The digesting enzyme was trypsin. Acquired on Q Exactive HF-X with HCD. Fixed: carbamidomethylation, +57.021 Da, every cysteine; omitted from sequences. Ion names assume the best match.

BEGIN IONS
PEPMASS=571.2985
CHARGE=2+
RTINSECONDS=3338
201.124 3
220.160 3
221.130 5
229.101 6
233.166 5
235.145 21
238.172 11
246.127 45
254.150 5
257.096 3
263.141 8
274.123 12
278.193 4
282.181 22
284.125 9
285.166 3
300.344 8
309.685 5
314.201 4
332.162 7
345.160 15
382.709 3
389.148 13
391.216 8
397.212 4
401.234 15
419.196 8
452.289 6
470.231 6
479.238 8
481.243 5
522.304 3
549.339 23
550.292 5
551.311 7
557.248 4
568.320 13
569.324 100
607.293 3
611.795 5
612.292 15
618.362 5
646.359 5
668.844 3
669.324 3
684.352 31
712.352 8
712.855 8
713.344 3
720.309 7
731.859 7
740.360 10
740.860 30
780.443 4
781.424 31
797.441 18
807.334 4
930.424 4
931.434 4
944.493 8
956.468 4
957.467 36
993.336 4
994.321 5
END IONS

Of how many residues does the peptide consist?
Number of residues: 10.

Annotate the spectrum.
- y2 +SK[Label:2H(4)], 238.172
- y3 +Y, 401.234
- y5 +PA, 569.324
- y5(2+), 285.166
- y6 +D, 684.352
- y7 +I, 797.441
- y8 +C, 957.467
- y8(2+), 479.238
- b3 +AIC, 345.160
- y2-H2O, 220.160
- y5-H2O, 551.311
- y8-H2O(2+), 470.231
- internal DPA, 284.125
- internal PAY, 332.162
- internal CID, 389.148
- internal IDPA, 397.212
- internal PAYS, 419.196

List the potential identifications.
AICIDPAYSK[Label:2H(4)] [99%]

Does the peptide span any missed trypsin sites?
It has none.

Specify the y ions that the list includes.
y2, y3, y5, y6, y7 and y8.

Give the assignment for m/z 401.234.
The peak at m/z 401.234 is y3: the last 3 residues (YSK), charge 1+.